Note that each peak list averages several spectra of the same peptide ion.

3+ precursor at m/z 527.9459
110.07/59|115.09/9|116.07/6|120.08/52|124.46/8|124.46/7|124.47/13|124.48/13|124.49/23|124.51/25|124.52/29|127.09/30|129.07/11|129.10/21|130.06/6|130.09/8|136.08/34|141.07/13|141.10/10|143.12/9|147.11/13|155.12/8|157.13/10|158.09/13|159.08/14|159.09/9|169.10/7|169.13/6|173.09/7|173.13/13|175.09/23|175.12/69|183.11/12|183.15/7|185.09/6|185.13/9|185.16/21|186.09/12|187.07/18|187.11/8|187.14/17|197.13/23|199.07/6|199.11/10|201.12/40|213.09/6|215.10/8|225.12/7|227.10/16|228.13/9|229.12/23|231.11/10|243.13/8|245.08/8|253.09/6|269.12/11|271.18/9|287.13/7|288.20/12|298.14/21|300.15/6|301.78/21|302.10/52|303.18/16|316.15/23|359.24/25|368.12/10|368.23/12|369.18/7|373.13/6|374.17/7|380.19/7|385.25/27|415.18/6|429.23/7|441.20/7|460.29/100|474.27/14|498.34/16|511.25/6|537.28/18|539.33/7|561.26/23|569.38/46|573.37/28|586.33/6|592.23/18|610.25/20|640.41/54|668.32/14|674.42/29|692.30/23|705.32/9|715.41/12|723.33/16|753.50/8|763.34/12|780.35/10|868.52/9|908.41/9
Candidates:
1) ELHDDIGQTITAIR (confidence 99%)
PTMs: none
Monoisotopic mass: 1580.8158 Da
Cleavages seen: 11 of 13
Protein: Signal transduction histidine-protein kinase/phosphatase UhpB (uhpB, P09835)
Protein positions: 311-324
Order not shown by the fragments: E1-L2
Fragment ions: 110.07: immonium H; 158.09: y1-NH3; 175.12: y1; 225.12: b2-H2O; 243.13: b2; 269.12: int GQT-H2O; 271.18: y2-NH3; 287.13: int GQT; 288.20: y2; 359.24: y3; 368.12: int HDD; 380.19: b3; 460.29: y4; 573.37: y5; 592.23: b5-H2O; 610.25: b5; 674.42: y6; 705.32: b6-H2O; 723.33: b6; 780.35: b7; 908.41: b8

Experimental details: organism=Escherichia coli. Fragmentation type: HCD.